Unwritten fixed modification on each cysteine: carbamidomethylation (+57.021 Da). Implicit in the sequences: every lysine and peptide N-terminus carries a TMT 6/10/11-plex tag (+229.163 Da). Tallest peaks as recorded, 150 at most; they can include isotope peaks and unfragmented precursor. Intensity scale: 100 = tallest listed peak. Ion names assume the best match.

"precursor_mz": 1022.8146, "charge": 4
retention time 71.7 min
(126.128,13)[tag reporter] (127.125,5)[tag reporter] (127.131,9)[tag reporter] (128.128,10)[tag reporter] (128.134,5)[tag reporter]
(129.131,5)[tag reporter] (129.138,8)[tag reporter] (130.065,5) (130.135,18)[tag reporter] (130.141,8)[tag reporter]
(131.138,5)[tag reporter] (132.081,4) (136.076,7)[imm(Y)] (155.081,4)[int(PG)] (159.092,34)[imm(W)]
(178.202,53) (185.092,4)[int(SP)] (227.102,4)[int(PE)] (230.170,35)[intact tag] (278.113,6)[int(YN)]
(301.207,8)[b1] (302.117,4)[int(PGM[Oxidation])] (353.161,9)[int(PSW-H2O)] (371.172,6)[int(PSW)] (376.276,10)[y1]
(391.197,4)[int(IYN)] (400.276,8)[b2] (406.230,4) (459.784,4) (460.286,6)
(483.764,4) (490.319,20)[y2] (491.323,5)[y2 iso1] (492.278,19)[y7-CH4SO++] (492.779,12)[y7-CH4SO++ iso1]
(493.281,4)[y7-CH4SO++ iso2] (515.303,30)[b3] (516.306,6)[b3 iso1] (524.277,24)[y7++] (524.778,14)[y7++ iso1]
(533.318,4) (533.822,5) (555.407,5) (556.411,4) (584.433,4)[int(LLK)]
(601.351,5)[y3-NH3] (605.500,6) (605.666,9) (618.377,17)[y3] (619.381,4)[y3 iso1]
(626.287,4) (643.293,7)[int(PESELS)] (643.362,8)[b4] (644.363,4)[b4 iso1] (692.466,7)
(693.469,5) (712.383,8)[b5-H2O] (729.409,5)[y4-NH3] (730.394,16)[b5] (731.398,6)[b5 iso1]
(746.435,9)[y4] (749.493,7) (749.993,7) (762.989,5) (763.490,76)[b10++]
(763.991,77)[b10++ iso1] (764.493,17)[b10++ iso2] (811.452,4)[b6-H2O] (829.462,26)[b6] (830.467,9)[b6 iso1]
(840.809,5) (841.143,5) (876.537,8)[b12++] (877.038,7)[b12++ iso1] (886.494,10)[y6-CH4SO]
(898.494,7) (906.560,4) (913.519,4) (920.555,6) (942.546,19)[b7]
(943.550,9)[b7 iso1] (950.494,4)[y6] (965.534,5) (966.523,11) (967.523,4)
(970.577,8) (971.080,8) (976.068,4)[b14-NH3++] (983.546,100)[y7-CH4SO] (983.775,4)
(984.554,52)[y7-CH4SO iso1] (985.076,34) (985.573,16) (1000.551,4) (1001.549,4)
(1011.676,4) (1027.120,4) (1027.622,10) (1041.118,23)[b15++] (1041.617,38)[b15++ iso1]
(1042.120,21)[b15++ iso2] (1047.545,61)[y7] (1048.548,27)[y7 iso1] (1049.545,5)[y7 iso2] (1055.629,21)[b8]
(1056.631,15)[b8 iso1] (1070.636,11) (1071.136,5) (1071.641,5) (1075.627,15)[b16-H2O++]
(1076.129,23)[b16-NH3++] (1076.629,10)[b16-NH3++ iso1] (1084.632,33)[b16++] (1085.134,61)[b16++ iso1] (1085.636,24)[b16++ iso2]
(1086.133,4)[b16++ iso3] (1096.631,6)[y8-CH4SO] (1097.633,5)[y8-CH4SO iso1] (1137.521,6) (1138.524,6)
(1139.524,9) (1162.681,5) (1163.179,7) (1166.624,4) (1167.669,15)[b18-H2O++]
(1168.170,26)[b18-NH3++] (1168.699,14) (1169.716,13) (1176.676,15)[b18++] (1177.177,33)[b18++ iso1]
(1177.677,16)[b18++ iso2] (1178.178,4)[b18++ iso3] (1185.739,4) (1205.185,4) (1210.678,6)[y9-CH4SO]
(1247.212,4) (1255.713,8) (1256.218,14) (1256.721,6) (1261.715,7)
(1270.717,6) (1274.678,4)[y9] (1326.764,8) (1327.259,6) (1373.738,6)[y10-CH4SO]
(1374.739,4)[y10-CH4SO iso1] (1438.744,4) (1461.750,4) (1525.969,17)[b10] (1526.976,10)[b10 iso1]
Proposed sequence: AVDQSVLLLKPESELSPSWIYNLPGM[Oxidation]QQNK
P(correct): 99%
Formula: C176[13C]12H302N41[15N]3O54S
Mass error: +0.5 ppm
Share of listed intensity explained: 76%
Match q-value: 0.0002
Species: Mus musculus
Measured neutral mass: 4087.229 Da

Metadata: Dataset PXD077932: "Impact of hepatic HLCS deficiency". The sample derives from Mus musculus. Conditions of this sample: run type: fraction series; material: liver; genotype: Hlcs floxed; time: 24 h fasted; tmt mix: eGFP-injected control and iCre-injected Hlcs liver knockout; fraction: 11. enzyme=trypsin. Instrument: Orbitrap Fusion Lumos (fragmentation by HCD).